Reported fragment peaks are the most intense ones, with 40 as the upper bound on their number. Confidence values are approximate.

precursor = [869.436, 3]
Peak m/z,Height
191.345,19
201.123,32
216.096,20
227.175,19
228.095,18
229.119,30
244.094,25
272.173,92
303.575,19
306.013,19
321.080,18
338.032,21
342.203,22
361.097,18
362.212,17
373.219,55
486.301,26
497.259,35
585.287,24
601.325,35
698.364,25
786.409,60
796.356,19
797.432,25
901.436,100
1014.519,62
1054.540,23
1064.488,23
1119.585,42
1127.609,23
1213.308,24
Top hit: AGDDLLLVSTEAYMLLDGQDLTPR
Chance of being right: 0.99
Modifications: none
Calculated monoisotopic mass: 2605.2945 Da
Matched intensity: 68%
Backbone bonds with an ion: 12 of 23
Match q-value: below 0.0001
From protein: Protein FAM234A (FAM234A, Q2HJE5)
Location: 338-361
Taxon: Bos taurus
Observed mass: 2605.286 Da
Residues the ladder does not order: A1-D3, D4-L6, S9-M14, G18-Q19, P23-R24
Peak assignments:
201.12 → internal DL-CO
216.10 → a3
227.18 → internal LL
229.12 → internal DL
244.09 → b3
272.17 → y2
342.20 → internal DLL
373.22 → y3
486.30 → y4
585.29 → b6
601.33 → y5
698.36 → b7
786.41 → y7
797.43 → b8
901.44 → y8
1014.52 → y9
1127.61 → y10

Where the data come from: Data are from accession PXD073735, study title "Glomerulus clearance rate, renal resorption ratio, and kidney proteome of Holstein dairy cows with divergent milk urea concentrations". The sample was sourced from Bos taurus. The sample: strain: German Holstein; material: kidney cortex and medulla; medium: total mixed ration, 15% crude protein. Digestion enzyme: trypsin. Spectra from Q Exactive HF.